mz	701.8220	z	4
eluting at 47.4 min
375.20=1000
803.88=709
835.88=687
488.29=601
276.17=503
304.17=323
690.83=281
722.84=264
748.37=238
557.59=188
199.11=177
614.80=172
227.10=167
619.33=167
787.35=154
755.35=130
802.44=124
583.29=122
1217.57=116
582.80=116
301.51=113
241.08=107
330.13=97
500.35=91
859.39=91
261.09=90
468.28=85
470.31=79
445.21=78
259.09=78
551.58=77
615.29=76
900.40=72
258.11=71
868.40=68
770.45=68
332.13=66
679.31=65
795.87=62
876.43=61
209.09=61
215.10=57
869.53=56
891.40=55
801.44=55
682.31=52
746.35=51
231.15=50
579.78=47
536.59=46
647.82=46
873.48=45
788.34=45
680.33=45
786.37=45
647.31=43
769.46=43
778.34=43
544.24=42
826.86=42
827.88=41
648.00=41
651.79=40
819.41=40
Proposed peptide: (cam)-FVALMEAGEEPESEAAM(ox)AAAEEHRR - moderate
Observed mass: 2803.259 Da
Fragment matches: 199.11 int EP-28 | 209.09 int EP-18 | 227.10 int EP | 241.08 int EE-18 | 258.11 int EAG | 259.09 int EE | 261.09 int ME | 276.17 a2 | 304.17 b2 | 330.13 int AEE | 332.13 int MEA | 375.20 b3 | 445.21 int ALME | 468.28 y3 | 488.29 b4 | 557.59 y15^3 | 582.80 y11-64^2 | 583.29 y11-64^2 M+1 | 614.80 y11^2 | 619.33 b5 | 647.31 y12-64^2 | 647.82 y12-64^2 M+1 | 679.31 y12^2 | 722.84 y13^2 | 748.37 b6 | 755.35 y14-64^2 | 787.35 y14^2 | 803.88 y15-64^2 | 819.41 b7 | 835.88 y15^2 | 876.43 b8 | 891.40 y16-18^2 | 900.40 y16^2

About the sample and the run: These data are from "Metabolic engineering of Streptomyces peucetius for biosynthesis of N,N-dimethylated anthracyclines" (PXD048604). The sample material stems from Streptomyces peucetius subsp. caesius. The digestion used trypsin. Setup: Q Exactive HF, HCD.